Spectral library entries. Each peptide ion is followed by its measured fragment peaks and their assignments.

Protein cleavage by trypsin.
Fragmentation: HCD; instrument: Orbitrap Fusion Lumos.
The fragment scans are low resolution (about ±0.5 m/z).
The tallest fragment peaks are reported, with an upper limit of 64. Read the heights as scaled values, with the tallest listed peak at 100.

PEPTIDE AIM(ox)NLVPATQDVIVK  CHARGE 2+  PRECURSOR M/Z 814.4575
  peak(970.60, 100) y9
  peak(971.60, 40) y9 isotope
  peak(1069.70, 23) y10
  peak(559.35, 23) b5
  peak(612.34, 17)
  peak(446.29, 16) b4
  peak(725.43, 16)
  peak(375.24, 15)
  peak(1070.69, 13) y10 isotope
  peak(262.12, 12)
  peak(824.50, 12)
  peak(542.32, 12) b5-NH3
  peak(513.30, 11)
  peak(531.32, 10) a5
  peak(332.19, 10) b3
  peak(514.29, 10)
  peak(613.34, 9)
  peak(429.26, 9) b4-NH3
  peak(495.33, 9)
  peak(594.34, 7)
  peak(1296.80, 6) y12
  peak(641.42, 6) b6-NH3
  peak(726.40, 5)
  peak(560.37, 5) b5 isotope
  peak(458.34, 5) y4
  peak(398.30, 5)
  peak(711.41, 5)
  peak(185.10, 4) b2
  peak(545.29, 4)
  peak(825.50, 4)
  peak(1297.77, 4) y12 isotope
  peak(474.27, 4)
  peak(658.37, 4) b6
  peak(630.38, 4) a6
  peak(796.49, 4)
  peak(573.39, 4) y5
  peak(528.29, 4)
  peak(584.37, 4)
  peak(806.39, 3)
  peak(1182.75, 3) y11
  peak(802.55, 3) y7
  peak(532.35, 3)
  peak(515.28, 3)
  peak(873.54, 3) y8
  peak(707.45, 3)
  peak(157.05, 3)
  peak(347.21, 3)
  peak(577.36, 3)
  peak(595.30, 3)
  peak(543.28, 3) b5-NH3 isotope
  peak(500.30, 3)
  peak(457.25, 3)
  peak(401.25, 3)
  peak(246.17, 3) y2
  peak(359.29, 3) y3
  peak(447.28, 3) b4 isotope
  peak(488.27, 3)
  peak(376.21, 3)
  peak(952.62, 3) y9-H2O
  peak(289.20, 2)
  peak(1183.79, 2) y11 isotope
  peak(701.44, 2) y6
  peak(467.22, 2)
  peak(369.24, 2)
Est. probability: 99%

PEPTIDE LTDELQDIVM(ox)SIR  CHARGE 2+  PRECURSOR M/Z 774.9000
  peak(977.53, 100) y8
  peak(849.47, 86) y7
  peak(913.57, 65)
  peak(1090.59, 54) y9
  peak(459.20, 49) b4
  peak(785.50, 46)
  peak(621.39, 45) y5
  peak(850.48, 43) y7 isotope
  peak(978.53, 41) y8 isotope
  peak(1270.63, 38)
  peak(522.31, 38) y4
  peak(1026.64, 36)
  peak(346.21, 35)
  peak(914.56, 30)
  peak(458.24, 28)
  peak(187.07, 27) a2
  peak(734.39, 27) y6
  peak(245.10, 26)
  peak(1334.68, 25) y11
  peak(358.17, 25)
  peak(1091.52, 24) y9 isotope
  peak(441.23, 23) b4-H2O
  peak(544.37, 22) a5
  peak(815.57, 21)
  peak(557.41, 21)
  peak(215.13, 21) b2
  peak(312.11, 20) b3-H2O
  peak(175.11, 20) y1
  peak(1335.70, 20) y11 isotope
  peak(936.48, 20)
  peak(960.58, 19)
  peak(357.37, 19)
  peak(375.22, 18) y3
  peak(425.15, 18) y7++
  peak(217.09, 17)
  peak(756.42, 17)
  peak(1155.67, 17)
  peak(330.18, 17) b3
  peak(526.32, 16)
  peak(443.18, 16)
  peak(670.42, 16)
  peak(413.25, 15)
  peak(1027.72, 15)
  peak(1271.69, 15)
  peak(431.27, 15) a4
  peak(757.52, 14)
  peak(671.33, 14)
  peak(314.20, 14)
  peak(514.24, 13)
  peak(700.41, 13) b6
  peak(414.19, 13)
  peak(460.27, 13) b4 isotope
  peak(737.42, 13)
  peak(423.28, 13)
  peak(197.11, 13) b2-H2O
  peak(470.15, 12)
  peak(572.30, 12) b5
  peak(622.58, 12) y5 isotope
  peak(444.12, 12)
  peak(1073.85, 12)
  peak(383.17, 12)
  peak(485.24, 11)
  peak(411.41, 11)
  peak(523.47, 11) y4 isotope
Est. probability: 99%